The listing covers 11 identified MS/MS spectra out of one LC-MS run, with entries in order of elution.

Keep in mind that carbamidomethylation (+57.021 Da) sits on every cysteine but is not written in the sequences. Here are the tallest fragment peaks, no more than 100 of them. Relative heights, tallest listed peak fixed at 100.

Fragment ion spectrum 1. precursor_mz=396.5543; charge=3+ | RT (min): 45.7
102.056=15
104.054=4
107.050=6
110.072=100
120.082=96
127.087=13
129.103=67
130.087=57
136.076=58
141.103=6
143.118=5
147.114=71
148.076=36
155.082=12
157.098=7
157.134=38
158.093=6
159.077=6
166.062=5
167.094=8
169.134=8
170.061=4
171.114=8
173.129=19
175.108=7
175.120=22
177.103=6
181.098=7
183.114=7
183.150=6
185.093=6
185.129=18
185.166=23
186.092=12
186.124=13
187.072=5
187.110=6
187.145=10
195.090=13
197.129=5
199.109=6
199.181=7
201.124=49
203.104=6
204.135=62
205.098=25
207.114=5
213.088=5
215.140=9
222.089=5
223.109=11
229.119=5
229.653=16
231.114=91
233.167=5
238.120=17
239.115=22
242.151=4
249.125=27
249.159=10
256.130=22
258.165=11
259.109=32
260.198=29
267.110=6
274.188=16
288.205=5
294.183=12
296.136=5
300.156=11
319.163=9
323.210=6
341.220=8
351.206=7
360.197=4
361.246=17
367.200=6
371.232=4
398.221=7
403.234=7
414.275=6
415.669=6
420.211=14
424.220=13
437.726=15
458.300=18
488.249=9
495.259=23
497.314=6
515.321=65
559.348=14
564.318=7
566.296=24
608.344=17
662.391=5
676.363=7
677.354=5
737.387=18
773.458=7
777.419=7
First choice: VITHGFITDGK (0.99)
Peak assignments:
ion	m/z
immonium H	110.072
immonium F	120.082
y_1-H2O+	129.103
y_1-NH3+	130.087
y_1+	147.114
a_2+	185.166
y_2-H2O+	186.124
y_2-NH3+	187.110
y_2+	204.135
int(THG)	296.136
y_3+	319.163
y_4+	420.211
y_8++	437.726
y_9++	488.249
y_7+	737.387

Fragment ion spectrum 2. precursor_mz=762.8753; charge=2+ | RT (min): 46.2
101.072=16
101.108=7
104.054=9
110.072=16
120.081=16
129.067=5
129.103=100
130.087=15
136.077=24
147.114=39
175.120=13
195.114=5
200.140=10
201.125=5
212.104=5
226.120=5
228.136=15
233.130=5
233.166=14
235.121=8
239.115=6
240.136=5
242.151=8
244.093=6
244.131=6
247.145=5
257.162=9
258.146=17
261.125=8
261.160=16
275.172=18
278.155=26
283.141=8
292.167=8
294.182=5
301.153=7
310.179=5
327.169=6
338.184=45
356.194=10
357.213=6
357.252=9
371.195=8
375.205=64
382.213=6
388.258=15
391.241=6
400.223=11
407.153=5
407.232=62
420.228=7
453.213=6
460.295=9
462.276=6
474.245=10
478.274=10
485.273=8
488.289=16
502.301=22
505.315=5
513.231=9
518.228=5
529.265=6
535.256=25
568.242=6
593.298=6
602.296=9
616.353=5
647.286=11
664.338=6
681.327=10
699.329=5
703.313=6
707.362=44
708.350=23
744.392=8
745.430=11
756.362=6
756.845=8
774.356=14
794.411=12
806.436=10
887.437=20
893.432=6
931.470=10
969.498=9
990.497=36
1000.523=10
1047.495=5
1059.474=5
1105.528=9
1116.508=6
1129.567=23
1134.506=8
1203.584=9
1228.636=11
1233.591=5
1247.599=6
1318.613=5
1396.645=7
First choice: KYQDPTQADSIMK (0.99)
Peak assignments:
ion	m/z
immonium Q	101.072
a_1+	101.108
immonium M	104.054
y_1-H2O+	129.103
y_1-NH3+	130.087
immonium Y	136.077
y_1+	147.114
y_2-NH3+	261.125
y_2+	278.155
int(TQA-H2O)	283.141
b_2+	292.167
int(TQA)	301.153
int(PTQ)	327.169
y_3+	391.241
b_3+	420.228
y_4+	478.274
int(PTQAD)	513.231
b_4-NH3+	518.228
b_4+	535.256
y_5+	593.298
y_6+	664.338
y_9+	990.497
b_9+	1047.495
y_10+	1105.528
b_10-H2O+	1116.508
b_10+	1134.506
y_11+	1233.591
b_11+	1247.599
y_12+	1396.645

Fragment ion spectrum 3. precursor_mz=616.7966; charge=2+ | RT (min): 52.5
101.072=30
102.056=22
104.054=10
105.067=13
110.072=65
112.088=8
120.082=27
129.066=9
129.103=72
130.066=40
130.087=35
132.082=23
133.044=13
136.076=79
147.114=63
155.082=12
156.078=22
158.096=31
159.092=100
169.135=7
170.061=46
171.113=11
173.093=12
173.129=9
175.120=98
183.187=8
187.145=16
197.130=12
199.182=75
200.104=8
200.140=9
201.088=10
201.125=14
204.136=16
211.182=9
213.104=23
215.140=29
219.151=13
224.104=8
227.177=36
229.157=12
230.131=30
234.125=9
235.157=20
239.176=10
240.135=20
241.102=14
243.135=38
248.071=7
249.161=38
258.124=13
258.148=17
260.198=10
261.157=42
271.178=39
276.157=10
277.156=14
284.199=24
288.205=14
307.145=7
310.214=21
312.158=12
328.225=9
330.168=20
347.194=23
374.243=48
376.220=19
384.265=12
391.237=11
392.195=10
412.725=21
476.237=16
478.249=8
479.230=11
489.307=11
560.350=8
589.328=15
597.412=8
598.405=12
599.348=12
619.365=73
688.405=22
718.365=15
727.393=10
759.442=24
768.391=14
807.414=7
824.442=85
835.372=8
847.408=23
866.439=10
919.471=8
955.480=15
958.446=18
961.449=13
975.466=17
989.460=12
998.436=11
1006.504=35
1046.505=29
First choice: WAQEELEAEK (0.99)
Peak assignments:
ion	m/z
immonium Q	101.072
immonium E	102.056
y_1-H2O+	129.103
y_1-NH3+	130.087
y_1+	147.114
immonium W	159.092
a_2+	230.131
b_2+	258.124
y_2-H2O+	258.148
y_2+	276.157
y_3-NH3+	330.168
y_3+	347.194
y_4+	476.237
y_8-H2O++	479.230
y_5+	589.328
y_6+	718.365
y_7+	847.408
y_8-NH3+	958.446
y_8+	975.466
y_9+	1046.505

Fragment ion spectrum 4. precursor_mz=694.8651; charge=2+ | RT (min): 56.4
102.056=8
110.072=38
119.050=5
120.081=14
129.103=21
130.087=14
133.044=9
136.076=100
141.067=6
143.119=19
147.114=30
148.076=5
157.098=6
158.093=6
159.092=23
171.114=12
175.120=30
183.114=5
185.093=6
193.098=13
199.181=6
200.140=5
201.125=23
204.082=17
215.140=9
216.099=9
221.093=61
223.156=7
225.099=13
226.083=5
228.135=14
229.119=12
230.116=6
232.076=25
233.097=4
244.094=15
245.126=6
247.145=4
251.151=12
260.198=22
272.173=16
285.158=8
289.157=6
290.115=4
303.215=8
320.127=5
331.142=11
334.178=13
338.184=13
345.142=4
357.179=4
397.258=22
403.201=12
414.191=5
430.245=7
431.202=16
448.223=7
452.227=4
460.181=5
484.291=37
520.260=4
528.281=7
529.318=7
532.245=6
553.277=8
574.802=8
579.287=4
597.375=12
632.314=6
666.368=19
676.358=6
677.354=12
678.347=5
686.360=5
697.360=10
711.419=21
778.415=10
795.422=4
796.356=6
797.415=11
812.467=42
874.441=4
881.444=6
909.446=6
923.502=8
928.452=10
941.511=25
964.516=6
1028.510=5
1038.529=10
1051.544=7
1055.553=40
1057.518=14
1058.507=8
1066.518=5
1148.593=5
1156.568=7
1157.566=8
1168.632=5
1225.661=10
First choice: YGLNETNISHIK (0.99)
Peak assignments:
ion	m/z
immonium E	102.056
immonium H	110.072
y_1-H2O+	129.103
y_1-NH3+	130.087
immonium Y	136.076
int(GL-CO)	143.119
y_1+	147.114
int(GL)	171.114
int(IS-H2O)	183.114
a_2+	193.098
int(LN-CO)	200.140
int(IS)	201.125
int(TN)	216.099
b_2+	221.093
int(HI-CO)	223.156
int(SH)	225.099
int(NE-H2O)	226.083
int(LN)	228.135
int(NE)	244.094
int(HI)	251.151
y_2+	260.198
int(GLN)	285.158
b_3+	334.178
int(ISH)	338.184
int(NET)	345.142
int(LNE)	357.179
y_3+	397.258
b_4+	448.223
int(NISH)	452.227
y_4+	484.291
y_9++	528.281
y_5+	597.375
y_6+	711.419
y_7+	812.467
y_8-H2O+	923.502
y_8+	941.511
y_9-NH3+	1038.529
y_9+	1055.553
y_10+	1168.632
y_11+	1225.661

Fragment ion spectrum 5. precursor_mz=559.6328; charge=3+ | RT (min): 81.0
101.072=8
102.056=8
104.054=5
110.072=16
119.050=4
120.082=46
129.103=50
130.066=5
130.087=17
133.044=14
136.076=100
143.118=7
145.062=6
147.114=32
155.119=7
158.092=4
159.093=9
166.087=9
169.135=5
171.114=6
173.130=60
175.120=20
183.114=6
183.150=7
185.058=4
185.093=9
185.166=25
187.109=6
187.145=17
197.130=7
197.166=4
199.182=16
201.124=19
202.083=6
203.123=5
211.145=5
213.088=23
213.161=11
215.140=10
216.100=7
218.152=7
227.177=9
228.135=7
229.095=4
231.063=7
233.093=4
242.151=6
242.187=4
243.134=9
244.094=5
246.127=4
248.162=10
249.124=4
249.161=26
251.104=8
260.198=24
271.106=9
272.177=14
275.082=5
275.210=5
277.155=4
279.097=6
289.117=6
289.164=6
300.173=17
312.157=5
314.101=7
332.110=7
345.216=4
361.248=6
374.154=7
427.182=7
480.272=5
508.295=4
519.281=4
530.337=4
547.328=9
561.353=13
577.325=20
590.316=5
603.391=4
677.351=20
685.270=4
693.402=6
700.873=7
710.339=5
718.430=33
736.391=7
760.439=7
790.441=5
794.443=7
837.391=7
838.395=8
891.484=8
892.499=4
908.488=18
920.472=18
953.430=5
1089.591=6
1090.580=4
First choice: IYPDVDEELNTIKK (0.90)
Peak assignments:
ion	m/z
immonium E	102.056
y_1-H2O+	129.103
y_1-NH3+	130.087
immonium Y	136.076
y_1+	147.114
a_2+	249.161
y_2+	275.210
b_2+	277.155
y_5+	603.391
y_12++	700.873
y_9+	1089.591

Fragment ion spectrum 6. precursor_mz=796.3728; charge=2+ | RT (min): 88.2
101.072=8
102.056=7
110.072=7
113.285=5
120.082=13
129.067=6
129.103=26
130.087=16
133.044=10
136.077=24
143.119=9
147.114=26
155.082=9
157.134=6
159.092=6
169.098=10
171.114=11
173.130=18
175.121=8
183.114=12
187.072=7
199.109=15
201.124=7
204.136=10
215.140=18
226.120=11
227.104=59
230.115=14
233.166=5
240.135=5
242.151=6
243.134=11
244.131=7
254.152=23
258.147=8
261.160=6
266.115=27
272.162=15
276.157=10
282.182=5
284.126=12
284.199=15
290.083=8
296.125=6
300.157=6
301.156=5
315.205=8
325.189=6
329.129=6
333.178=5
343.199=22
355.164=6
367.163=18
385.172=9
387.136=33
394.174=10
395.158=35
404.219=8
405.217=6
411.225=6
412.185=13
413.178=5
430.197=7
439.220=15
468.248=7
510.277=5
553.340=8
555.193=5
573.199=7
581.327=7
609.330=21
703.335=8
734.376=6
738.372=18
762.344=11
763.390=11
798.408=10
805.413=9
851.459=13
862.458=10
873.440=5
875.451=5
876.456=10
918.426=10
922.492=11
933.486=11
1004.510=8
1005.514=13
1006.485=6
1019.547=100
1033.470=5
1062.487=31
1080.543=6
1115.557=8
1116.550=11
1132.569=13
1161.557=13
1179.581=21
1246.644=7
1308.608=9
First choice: EGPECPALEGLYEK (0.99)
Peak assignments:
ion	m/z
a_1+	102.056
y_1-H2O+	129.103
y_1-NH3+	130.087
immonium C(cam)	133.044
immonium Y	136.077
y_1+	147.114
b_2+	187.072
y_2-H2O+	258.147
b_3-H2O+	266.115
y_2+	276.157
int(PAL)	282.182
b_3+	284.126
int(LEG)	300.157
int(CPA)	329.129
int(PEC)	387.136
b_4-H2O+	395.158
int(PALE)	411.225
y_3+	439.220
int(PALEG)	468.248
y_9++	510.277
b_5-H2O+	555.193
b_5+	573.199
y_5+	609.330
y_12++	703.335
y_6+	738.372
y_7+	851.459
y_8+	922.492
y_9+	1019.547
y_10-H2O+	1161.557
y_10+	1179.581
y_11+	1308.608

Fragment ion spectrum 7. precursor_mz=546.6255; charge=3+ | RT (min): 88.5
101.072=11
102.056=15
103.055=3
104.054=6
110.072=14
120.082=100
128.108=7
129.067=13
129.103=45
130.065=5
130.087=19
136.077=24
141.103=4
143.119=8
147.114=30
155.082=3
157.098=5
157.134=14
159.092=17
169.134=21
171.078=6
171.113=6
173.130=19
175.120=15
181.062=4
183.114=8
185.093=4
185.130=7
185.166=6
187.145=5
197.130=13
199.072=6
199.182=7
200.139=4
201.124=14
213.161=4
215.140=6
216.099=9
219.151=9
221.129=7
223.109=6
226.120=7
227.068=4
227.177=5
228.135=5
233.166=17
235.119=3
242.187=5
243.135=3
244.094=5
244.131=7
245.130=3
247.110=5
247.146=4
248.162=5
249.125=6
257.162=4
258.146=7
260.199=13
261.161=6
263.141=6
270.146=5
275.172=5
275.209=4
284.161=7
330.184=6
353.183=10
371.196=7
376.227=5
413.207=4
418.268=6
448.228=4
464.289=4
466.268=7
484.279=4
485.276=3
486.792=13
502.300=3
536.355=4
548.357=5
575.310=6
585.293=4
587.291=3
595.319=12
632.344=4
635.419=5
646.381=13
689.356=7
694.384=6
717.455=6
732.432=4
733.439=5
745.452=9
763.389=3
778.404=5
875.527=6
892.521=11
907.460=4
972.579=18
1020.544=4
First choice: LFNDKLEFENLQK (0.99)
Peak assignments:
ion	m/z
immonium Q	101.072
immonium E	102.056
immonium F	120.082
y_1-H2O+	129.103
y_1-NH3+	130.087
y_1+	147.114
a_2+	233.166
y_2-H2O+	257.162
y_2-NH3+	258.146
b_2+	261.161
y_2+	275.172
y_4-NH3+	485.276
y_4+	502.300
y_11++	689.356
y_6+	778.404
y_7+	907.460
y_8+	1020.544

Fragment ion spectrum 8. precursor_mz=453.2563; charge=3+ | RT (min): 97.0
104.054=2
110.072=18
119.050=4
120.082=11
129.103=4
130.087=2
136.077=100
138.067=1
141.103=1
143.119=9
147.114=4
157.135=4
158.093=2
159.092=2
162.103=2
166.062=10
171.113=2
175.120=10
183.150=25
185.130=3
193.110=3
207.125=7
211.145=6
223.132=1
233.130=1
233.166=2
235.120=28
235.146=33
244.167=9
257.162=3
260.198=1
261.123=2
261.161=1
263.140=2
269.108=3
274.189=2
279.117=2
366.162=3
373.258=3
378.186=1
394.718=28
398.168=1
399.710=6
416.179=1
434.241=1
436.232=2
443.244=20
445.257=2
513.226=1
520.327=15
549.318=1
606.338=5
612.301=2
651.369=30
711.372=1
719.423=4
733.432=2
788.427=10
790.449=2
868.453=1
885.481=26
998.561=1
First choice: VYPLPHMFVVR (0.99)
Peak assignments:
ion	m/z
immonium M	104.054
immonium H	110.072
immonium F	120.082
immonium Y	136.077
y_1-NH3+	158.093
y_1+	175.120
int(PL-CO)	183.150
int(PH-CO)	207.125
int(PL)	211.145
int(YP-CO)	233.130
int(PH)	235.120
a_2+	235.146
y_2-NH3+	257.162
int(YP)	261.123
b_2+	263.140
int(HM)	269.108
y_2+	274.189
int(MF)	279.117
int(PHM)	366.162
y_3+	373.258
int(MFV)	378.186
y_6++	394.718
int(HMF)	416.179
y_7++	443.244
int(PLPH)	445.257
y_4+	520.327
int(PHMFV)	612.301
y_5+	651.369
int(PHMFVV)	711.372
y_6+	788.427
y_7-NH3+	868.453
y_7+	885.481
y_8+	998.561

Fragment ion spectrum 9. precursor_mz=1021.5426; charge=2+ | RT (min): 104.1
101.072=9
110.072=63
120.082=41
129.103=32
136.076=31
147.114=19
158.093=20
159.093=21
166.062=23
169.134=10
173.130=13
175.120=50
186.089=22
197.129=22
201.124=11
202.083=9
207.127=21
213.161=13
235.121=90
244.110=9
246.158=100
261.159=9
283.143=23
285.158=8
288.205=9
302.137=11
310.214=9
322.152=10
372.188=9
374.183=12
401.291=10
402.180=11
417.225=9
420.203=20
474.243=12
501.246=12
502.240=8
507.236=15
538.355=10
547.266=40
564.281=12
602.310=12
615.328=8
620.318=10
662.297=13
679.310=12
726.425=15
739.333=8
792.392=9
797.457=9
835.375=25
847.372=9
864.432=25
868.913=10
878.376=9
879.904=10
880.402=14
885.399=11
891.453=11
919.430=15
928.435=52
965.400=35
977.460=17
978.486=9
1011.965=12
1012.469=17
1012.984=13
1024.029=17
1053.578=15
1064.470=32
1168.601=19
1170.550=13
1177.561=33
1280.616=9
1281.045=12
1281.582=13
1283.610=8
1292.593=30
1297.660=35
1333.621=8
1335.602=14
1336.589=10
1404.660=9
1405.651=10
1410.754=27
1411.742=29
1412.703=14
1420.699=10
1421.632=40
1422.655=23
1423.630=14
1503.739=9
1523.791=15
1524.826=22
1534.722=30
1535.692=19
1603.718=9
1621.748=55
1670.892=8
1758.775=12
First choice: LGNSFLLEDNNVSTHLIR (0.99)
Peak assignments:
ion	m/z
immonium H	110.072
immonium F	120.082
y_1-NH3+	158.093
y_1+	175.120
b_3+	285.158
y_2+	288.205
b_4+	372.188
y_3+	401.291
b_5-H2O+	501.246
b_5-NH3+	502.240
y_4+	538.355
b_6-NH3+	615.328
y_6+	726.425
y_9+	1053.578
y_10+	1168.601
y_11-NH3+	1280.616
y_11+	1297.660
y_12+	1410.754
y_13+	1523.791
y_14+	1670.892
Further peaks fit a co-eluting peptide: NAPHSLEDIVSSEDWDAR/2 at m/z 1020.97, with b_2+ 186.089, y_2+ 246.158, b_3+ 283.143, b_4+ 420.203, b_5+ 507.236, y_4+ 547.266, b_6+ 620.318, y_5+ 662.297, y_8+ 965.400, y_9+ 1064.470, y_10+ 1177.561, y_12+ 1421.632, y_14+ 1621.748

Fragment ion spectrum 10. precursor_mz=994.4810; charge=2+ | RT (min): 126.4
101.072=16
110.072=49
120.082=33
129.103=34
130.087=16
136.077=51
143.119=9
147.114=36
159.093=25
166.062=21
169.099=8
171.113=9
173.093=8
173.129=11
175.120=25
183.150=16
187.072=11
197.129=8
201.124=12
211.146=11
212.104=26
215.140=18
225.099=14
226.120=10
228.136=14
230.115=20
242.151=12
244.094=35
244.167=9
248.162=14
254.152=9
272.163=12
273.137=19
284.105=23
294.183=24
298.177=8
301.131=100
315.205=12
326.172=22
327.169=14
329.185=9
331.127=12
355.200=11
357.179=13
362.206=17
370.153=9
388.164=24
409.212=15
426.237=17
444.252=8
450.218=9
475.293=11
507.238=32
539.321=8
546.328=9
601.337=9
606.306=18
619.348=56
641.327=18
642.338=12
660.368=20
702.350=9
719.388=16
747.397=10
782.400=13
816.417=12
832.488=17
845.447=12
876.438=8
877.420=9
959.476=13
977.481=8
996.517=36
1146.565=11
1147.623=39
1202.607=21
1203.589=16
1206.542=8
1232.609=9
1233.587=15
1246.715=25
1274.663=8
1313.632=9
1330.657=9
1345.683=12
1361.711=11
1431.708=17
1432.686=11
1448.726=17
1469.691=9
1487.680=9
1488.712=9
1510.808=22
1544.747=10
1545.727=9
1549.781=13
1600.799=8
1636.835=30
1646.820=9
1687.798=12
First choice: YHSLSLDEFNYPLDFK (0.99)
Peak assignments:
ion	m/z
immonium H	110.072
immonium F	120.082
y_1-H2O+	129.103
y_1-NH3+	130.087
immonium Y	136.077
y_1+	147.114
a_2+	273.137
y_2+	294.183
b_2+	301.131
int(PLD)	326.172
b_3-H2O+	370.153
b_3+	388.164
y_3+	409.212
y_5-H2O+	601.337
y_5+	619.348
b_10+	1206.542
y_12-H2O+	1469.691
y_13+	1600.799

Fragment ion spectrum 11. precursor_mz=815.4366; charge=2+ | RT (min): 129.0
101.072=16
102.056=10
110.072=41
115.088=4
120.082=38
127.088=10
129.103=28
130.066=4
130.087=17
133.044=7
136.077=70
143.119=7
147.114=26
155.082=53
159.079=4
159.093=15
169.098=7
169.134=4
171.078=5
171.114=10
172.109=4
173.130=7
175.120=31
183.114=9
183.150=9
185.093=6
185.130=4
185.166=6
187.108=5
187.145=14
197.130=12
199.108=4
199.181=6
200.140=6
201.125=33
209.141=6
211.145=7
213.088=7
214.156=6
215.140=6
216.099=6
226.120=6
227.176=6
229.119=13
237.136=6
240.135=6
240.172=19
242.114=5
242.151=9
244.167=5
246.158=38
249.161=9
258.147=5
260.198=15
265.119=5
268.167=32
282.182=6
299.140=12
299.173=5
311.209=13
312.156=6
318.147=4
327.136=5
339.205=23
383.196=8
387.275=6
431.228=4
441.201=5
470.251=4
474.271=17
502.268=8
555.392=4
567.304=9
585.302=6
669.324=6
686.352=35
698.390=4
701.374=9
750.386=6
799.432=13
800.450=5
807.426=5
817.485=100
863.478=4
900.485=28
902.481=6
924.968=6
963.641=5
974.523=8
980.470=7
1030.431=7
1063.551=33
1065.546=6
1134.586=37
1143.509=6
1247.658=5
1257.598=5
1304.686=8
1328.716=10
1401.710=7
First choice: DIPGIAYTIPDLDAR (0.90)
Peak assignments:
ion	m/z
immonium Y	136.077
y_1+	175.120
a_2+	201.125
b_2+	229.119
int(GIA)	242.151
y_2+	246.158
int(IPG)	268.167
int(PGIA)	339.205
b_4+	383.196
int(PDLD)	441.201
y_4+	474.271
int(PGIAY)	502.268
y_6-NH3+	669.324
y_6+	686.352
y_13++	701.374
y_7+	799.432
y_8+	900.485
y_9+	1063.551
y_10+	1134.586
y_11+	1247.658
y_12+	1304.686

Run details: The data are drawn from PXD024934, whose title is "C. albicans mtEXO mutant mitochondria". The origin of the sample is Candida albicans. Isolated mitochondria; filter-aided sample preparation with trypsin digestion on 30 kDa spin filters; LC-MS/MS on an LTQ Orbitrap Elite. The sample: material: isolated mitochondria; extract: FASP trypsin digest. Digestion of the proteins employed trypsin. Spectra were acquired by HCD fragmentation; the instrument was LTQ Orbitrap Elite.